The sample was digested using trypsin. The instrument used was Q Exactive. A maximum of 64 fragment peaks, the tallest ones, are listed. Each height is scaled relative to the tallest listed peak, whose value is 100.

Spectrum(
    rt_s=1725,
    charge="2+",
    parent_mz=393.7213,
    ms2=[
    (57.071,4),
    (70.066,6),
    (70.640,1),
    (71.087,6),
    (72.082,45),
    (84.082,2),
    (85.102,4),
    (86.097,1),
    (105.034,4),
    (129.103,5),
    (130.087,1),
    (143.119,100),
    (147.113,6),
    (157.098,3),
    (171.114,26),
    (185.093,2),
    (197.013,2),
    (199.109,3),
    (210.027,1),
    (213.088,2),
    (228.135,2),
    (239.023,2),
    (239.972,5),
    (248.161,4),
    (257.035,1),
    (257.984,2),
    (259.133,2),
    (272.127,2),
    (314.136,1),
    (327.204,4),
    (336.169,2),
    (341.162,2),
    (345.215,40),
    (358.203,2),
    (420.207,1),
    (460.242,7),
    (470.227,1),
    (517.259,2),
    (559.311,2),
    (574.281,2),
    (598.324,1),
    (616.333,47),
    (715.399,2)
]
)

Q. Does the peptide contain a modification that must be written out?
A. No reportable modification.

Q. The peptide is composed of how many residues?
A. A total of 8 residues.

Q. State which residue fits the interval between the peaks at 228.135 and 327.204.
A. The gap equals 99.069 and corresponds to valine (V), which has a residue mass of 99.068.

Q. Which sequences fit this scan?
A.
* AVGVDPTK	near certain

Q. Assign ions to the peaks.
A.
y1 +K: 147.113
y2 +T: 248.161
y3 +P: 345.215
y4 +D: 460.242
y5 +V: 559.311
y6 +G: 616.333
y7 +V: 715.399
y7++: 358.203
b2 +AV: 171.114
b3 +G: 228.135
b4 +V: 327.204
y1-H2O: 129.103
y1-NH3: 130.087
y6-H2O: 598.324
a2: 143.119
VG internal: 157.098
DP-CO internal: 185.093
PT internal: 199.109
DP internal: 213.088
GVD internal: 272.127
DPT internal: 314.136
immonium P: 70.066
immonium V: 72.082
immonium K-NH3: 84.082

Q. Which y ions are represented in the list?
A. y1, y2, y3, y4, y5, y6 and y7.

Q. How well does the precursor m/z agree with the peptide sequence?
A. Computed m/z 393.7214, giving -0.3 ppm error.

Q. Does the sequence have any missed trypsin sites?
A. It has none.